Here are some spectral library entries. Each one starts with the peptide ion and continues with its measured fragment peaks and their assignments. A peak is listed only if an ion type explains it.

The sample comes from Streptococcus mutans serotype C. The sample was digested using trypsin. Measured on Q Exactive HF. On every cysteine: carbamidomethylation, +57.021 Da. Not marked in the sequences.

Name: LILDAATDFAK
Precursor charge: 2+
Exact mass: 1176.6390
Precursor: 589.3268
84.081 ... 12 "immonium K-17"
86.097 ... 100 "immonium L/I"
120.081 ... 19 "immonium F"
129.102 ... 15 "y1-18"
130.086 ... 5 "y1-17"
147.113 ... 10 "y1"
199.180 ... 45 "a2"
201.123 ... 5 "y2-17"
218.150 ... 2 "y2"
227.175 ... 17 "b2"
229.118 ... 3 "internal LD"
300.154 ... 3 "internal LDA"
365.217 ... 3 "y3"
480.241 ... 3 "y4"
581.290 ... 6 "y5"
652.329 ... 5 "y6"
706.336 ... 2 "y7-17"
723.365 ... 12 "y7"
838.386 ... 13 "y8"
951.476 ... 21 "y9"
END
ID confidence: 99%

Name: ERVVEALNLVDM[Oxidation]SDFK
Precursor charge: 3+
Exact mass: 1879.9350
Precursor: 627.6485
130.086 ... 22 "y1-17"
147.112 ... 46 "y1"
294.181 ... 44 "y2"
579.273 ... 42 "y5-64"
613.326 ... 40 "b5"
643.273 ... 16 "y5"
684.370 ... 78 "b6"
694.304 ... 47 "y6-64"
758.298 ... 54 "y6"
769.460 ... 14 "a7"
793.370 ... 23 "y7-64"
797.449 ... 57 "b7"
857.370 ... 21 "y7"
911.493 ... 100 "b8"
END
ID confidence: 90%

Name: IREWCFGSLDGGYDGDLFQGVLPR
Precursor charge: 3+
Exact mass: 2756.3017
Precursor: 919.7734
253.164 ... 16 "b2-17"
255.144 ... 23 "y2-17"
272.171 ... 100 "y2"
276.134 ... 9 "internal FQ"
279.097 ... 10 "internal YD"
285.156 ... 5 "internal QGV"
286.140 ... 5 "internal LDG"
288.083 ... 13 "internal DGD"
385.255 ... 88 "y3"
393.139 ... 13 "internal DGGY"
399.233 ... 9 "b3"
451.148 ... 9 "internal YDGD"
484.324 ... 10 "y4"
541.346 ... 98 "y5"
557.319 ... 5 "a4"
585.318 ... 17 "b4"
652.383 ... 20 "y6-17"
669.404 ... 70 "y6"
717.349 ... 9 "a5"
745.345 ... 23 "b5"
816.472 ... 100 "y7"
864.416 ... 22 "a6"
892.408 ... 24 "b6"
906.384 ... 8 "b16-17^2"
929.557 ... 56 "y8"
949.442 ... 19 "b7"
1018.456 ... 16 "b8-18"
1036.464 ... 34 "b8"
1044.592 ... 16 "y9"
1101.606 ... 69 "y10"
1121.548 ... 19 "a9"
1149.541 ... 22 "b9"
1216.633 ... 69 "y11"
1264.572 ... 55 "b10"
1321.583 ... 12 "b11"
1322.608 ... 20 "y23^2"
1378.615 ... 40 "b12"
1493.740 ... 21 "y14"
1494.732 ... 22 "y14+i"
1541.675 ... 9 "b13"
1542.684 ... 9 "b13+i"
1608.750 ... 13 "y15"
1828.787 ... 20 "b16"
END
ID confidence: 99%